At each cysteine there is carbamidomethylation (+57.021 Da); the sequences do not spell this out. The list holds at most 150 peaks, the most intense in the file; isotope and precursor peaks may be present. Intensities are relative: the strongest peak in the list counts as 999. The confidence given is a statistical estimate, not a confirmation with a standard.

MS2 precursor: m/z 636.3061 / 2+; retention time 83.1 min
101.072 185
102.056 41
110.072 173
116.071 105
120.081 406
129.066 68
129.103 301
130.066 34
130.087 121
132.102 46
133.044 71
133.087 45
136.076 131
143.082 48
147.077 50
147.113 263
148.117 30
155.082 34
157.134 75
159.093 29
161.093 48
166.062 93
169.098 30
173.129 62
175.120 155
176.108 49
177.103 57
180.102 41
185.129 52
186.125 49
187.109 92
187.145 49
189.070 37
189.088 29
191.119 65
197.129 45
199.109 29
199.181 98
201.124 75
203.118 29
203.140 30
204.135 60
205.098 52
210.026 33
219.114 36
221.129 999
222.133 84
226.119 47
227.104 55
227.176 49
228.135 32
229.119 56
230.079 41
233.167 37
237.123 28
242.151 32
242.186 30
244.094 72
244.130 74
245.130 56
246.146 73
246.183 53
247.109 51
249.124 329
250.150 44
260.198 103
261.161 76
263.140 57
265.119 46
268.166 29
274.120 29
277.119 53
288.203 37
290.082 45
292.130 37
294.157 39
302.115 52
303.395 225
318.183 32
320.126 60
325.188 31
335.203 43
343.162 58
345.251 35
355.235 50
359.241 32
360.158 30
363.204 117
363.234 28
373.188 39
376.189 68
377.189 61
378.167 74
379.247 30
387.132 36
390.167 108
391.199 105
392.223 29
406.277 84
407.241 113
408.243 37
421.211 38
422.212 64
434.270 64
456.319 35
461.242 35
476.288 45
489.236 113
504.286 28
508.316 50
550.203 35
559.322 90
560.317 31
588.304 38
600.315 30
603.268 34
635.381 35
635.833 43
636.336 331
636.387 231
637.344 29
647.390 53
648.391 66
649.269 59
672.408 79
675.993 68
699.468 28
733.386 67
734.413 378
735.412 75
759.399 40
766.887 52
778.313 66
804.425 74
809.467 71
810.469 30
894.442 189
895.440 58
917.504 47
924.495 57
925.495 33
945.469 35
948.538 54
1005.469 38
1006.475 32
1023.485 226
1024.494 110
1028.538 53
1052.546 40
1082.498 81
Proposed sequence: TFECPEYVVK (99%)
Chemical formula: C58H86N12O18S | Theoretical neutral mass: 1270.5904 Da | Precursor mass error: +5.7 ppm | Backbone bonds with an ion: 7 of 9 | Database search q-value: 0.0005 | Organism: Drosophila melanogaster | Neutral mass: 1270.598 Da
Fragment assignments: [(147.113, "y1"), (246.183, "y2"), (345.251, "y3"), (508.316, "y4"), (734.413, "y6"), (894.442, "y7"), (1023.485, "y8"), (249.124, "b2"), (378.167, "b3"), (129.103, "y1-H2O"), (130.087, "y1-NH3"), (1005.469, "y8-H2O"), (360.158, "b3-H2O"), (221.129, "a2"), (387.132, "int ECP"), (390.167, "int PEY"), (489.236, "int PEYV"), (588.304, "int PEYVV"), (102.056, "E immonium"), (120.081, "F immonium"), (133.044, "C(cam) immonium"), (136.076, "Y immonium"), (148.117, "y1 M+1"), (222.133, "a2 M+1"), (735.412, "y6 M+1"), (895.440, "y7 M+1"), (1006.475, "y8-H2O M+1"), (1024.494, "y8 M+1")]

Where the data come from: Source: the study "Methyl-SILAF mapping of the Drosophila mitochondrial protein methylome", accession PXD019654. Sample origin: Drosophila melanogaster. The digesting enzyme was trypsin. The data were collected using HCD fragmentation.